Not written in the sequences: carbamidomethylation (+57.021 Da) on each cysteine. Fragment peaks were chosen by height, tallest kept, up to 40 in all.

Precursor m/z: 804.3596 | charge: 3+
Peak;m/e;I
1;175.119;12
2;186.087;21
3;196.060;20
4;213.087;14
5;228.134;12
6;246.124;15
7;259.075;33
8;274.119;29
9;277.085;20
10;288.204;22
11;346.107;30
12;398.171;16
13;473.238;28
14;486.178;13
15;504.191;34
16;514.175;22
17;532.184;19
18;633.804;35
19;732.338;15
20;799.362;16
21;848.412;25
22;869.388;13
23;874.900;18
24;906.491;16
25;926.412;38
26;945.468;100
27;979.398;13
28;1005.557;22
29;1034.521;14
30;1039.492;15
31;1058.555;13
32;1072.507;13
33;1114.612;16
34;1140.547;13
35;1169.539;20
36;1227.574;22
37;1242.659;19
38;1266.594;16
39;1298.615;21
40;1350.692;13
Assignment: EM(ox)SWIADTYASTIGHYDINAH (prob. 99%)
Mods: oxidation on M2
Chemical formula: C106H151N27O36S
Backbone bonds with an ion: 9 of 20
Protein: Glutamate dehydrogenase 1, mitochondrial (Glud1, P26443)
Residues: 232-252
Cleavage: one end was not made by the enzyme
Order not shown by the fragments: E1-M2, S3-I5, A6-Y9, Y16-H21
Marked peaks:
926.412 → y8
259.075 → b2-H2O
346.107 → b3-H2O
1227.574 → y11
1298.615 → y12
277.085 → b2
532.184 → b4-H2O
874.900 → y16++
732.338 → y6
1039.492 → y9
213.087 → b2-CH4SO
1140.547 → y10
869.388 → y7

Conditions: Organism of origin: Mus musculus. The study asks how loss of the adaptor protein GRB2 in microglia affects brain development and cerebrospinal fluid homeostasis. Whole brains from control (Grb2 fl/fl) mice and hydrocephalic mice with microglia-specific Grb2 deletion (Cx3cr1-Cre Grb2 fl/fl) were compared by label-free proteomics. Conditions of this sample: material: whole brain; genotype: wild type (Grb2 fl/fl control). Digestion of the proteins employed trypsin. Mass spectrometer: Q Exactive Plus. Fragmentation method: HCD.